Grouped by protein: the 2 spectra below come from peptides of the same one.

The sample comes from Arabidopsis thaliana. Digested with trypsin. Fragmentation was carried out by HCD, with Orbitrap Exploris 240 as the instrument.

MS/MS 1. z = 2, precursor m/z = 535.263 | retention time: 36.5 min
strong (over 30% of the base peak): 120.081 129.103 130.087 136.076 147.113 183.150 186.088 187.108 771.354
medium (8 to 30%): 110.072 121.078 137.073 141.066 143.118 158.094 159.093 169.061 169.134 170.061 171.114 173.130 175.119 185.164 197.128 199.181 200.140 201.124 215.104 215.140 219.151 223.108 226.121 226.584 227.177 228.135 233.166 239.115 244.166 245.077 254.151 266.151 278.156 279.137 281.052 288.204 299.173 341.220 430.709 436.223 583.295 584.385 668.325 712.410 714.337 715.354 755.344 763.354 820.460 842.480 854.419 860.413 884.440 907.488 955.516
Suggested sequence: ANIGMFGTMK 99%
Fragment assignments: 120.08 imm. F | 129.10 y1-H2O | 186.09 b2 | 771.35 y7 | 147.11 y1 | 130.09 y1-NH3 | 169.06 b2-NH3 | 884.44 y8 | 583.30 y5 | 158.09 a2 | 299.17 b3 | 714.34 y6 | 278.16 y2 | 436.22 y4

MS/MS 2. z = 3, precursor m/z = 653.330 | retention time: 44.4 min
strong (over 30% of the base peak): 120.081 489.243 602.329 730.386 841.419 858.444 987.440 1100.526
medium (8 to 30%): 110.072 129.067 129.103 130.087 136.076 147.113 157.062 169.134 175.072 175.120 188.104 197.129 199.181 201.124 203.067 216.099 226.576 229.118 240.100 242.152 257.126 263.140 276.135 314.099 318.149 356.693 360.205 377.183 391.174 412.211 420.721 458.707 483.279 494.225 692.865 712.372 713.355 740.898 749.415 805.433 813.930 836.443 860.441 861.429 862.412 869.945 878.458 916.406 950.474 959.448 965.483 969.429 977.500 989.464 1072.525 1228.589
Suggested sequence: N[Deamidated]SEELREGAIQQLENAR 98%
Fragment assignments: 987.44 b9 | 730.39 y6 | 602.33 y5 | 489.24 y4 | 858.44 y7 | 1100.53 b10 | 841.42 y7-NH3 | 175.12 y1 | 813.93 y14^2 | 749.42 y13^2 | 878.46 y15^2 | 360.21 y3 | 420.72 y7-H2O^2 | 713.36 y6-NH3 | 175.07 a2 | 1072.53 a10 | 203.07 b2 | 1228.59 b11 | 129.07 internal GA | 959.45 a9 | 242.15 internal IQ | 314.10 b3-H2O | 869.95 y15-NH3^2 | 712.37 y6-H2O | 805.43 y14-NH3^2 | 969.43 b9-H2O | 692.87 y12^2 | 916.41 b8 | 740.90 y13-NH3^2 | 494.23 b9^2 | 257.13 internal QQ | 458.71 b8^2 | 356.69 y6-H2O^2

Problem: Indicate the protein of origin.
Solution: ATP synthase subunit b, chloroplastic (atpF, P56759).

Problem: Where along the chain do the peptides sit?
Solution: NSEELREGAIQQLENAR (66-82), ANIGMFGTMK (171-180).

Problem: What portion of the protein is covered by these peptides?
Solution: 15% (27 of 184 residues).